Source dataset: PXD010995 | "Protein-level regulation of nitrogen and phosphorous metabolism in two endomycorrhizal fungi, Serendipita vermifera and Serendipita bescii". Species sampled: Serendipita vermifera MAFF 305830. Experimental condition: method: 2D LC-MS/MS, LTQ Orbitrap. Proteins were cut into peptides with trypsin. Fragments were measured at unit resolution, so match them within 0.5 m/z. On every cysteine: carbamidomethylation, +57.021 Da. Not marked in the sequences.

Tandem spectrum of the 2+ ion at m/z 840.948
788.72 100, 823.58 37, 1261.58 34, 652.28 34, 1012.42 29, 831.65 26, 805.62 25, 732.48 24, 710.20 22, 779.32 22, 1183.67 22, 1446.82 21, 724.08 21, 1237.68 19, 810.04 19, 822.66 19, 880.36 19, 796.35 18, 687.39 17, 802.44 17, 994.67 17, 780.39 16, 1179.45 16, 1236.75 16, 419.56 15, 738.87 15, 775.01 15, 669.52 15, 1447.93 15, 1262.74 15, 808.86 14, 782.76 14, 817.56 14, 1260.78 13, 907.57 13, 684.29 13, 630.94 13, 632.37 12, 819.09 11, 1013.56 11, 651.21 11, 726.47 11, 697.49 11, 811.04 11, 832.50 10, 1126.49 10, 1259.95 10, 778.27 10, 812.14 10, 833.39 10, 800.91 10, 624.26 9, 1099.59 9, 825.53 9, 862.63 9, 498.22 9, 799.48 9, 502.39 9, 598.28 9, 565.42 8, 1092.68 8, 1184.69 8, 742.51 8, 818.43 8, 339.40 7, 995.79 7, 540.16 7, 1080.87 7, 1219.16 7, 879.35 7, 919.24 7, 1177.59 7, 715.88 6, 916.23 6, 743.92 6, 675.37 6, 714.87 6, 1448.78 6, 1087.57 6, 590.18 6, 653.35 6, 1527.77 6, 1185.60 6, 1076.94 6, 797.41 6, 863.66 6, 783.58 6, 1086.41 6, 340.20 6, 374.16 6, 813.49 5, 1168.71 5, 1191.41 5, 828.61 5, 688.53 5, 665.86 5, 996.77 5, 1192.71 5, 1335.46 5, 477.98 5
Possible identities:
  VVDALGNPIDGKGPIES	almost certain
Modifications: none
Chemical formula: C73H121N19O26
Share of listed intensity explained: 31%
Bonds covered: 9 of 16
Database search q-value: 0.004
Protein's organism: Serendipita vermifera
Observed mass: 1679.881 Da
Order not shown by the fragments: V1-L5, P8-I9, G11-K12, P14-I15
Ions assigned:
  788.72 b16²⁺
  652.28 b7-NH3
  1012.42 y10
  1183.67 y12
  1446.82 b15
  724.08 b15²⁺
  687.39 y7
  802.44 y8
  994.67 b10
  1236.75 b13
  669.52 b7
  1447.93 b15 13C
  1013.56 y10 13C
  1126.49 y11
  498.22 b5
  502.39 y5
  1184.69 y12 13C
  995.79 b10 13C
  879.35 b9
  653.35 b7-NH3 13C
  688.53 y7 13C